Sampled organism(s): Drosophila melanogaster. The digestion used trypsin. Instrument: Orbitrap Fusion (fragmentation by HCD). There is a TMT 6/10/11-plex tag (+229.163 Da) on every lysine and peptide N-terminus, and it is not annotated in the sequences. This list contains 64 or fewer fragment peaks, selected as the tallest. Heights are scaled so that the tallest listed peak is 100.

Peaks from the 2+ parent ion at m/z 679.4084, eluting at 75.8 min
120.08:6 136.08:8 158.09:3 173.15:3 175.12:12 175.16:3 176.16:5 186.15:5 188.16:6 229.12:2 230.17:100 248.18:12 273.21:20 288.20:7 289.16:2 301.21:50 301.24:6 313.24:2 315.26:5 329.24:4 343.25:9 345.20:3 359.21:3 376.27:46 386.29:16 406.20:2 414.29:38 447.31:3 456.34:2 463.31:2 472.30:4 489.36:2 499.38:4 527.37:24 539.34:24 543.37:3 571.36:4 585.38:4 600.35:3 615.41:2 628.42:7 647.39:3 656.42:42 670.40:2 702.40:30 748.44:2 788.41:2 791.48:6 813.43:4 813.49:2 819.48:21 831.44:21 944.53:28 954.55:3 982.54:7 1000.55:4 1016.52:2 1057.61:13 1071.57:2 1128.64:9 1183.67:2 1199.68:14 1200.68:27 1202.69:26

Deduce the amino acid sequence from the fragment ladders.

Precursor neutral mass is 1356.802 Da (m/z 679.4084, charge state 2+).

From a start of water plus a proton (19.018), the y ions read from the C-terminal end:
y1 376.27: +357.25 = K(+229.16)
y2 539.34: +163.07 = Y
y3 702.40: +163.06 = Y
y4 831.44: +129.04 = E
y5 944.53: +113.09 = L/I
y6 1057.61: +113.08 = L/I
Intact peptide (MH+) less the final y ion: 300.20 = A with the terminal +229.16

Here is the b series, read from the N-terminus and starting from a proton (1.007):
b1 301.21: +300.20 = A with the terminal +229.16
b2 414.29: +113.08 = L/I
b3 527.37: +113.08 = L/I
b4 656.42: +129.05 = E
b5 819.48: +163.06 = Y
b6 982.54: +163.06 = Y
Mass difference, last b ion to MH+ minus H2O: 357.26 = K(+229.16)

The sequence assigned to this spectrum is AILEYYK, and its computed mass is 1356.806 Da. Caveat: nothing in these steps tells L from I.

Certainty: 0.99
Annotated peaks:
136.08 → imm(Y)
230.17 → tag ion
273.21 → a1
301.21 → b1
376.27 → y1
386.29 → a2
406.20 → LEY internal
414.29 → b2
499.38 → a3
527.37 → b3
539.34 → y2
628.42 → a4
656.42 → b4
670.40 → prec-18(2+)
702.40 → y3
791.48 → a5
813.43 → y4-18
819.48 → b5
831.44 → y4
944.53 → y5
954.55 → a6
982.54 → b6
1057.61 → y6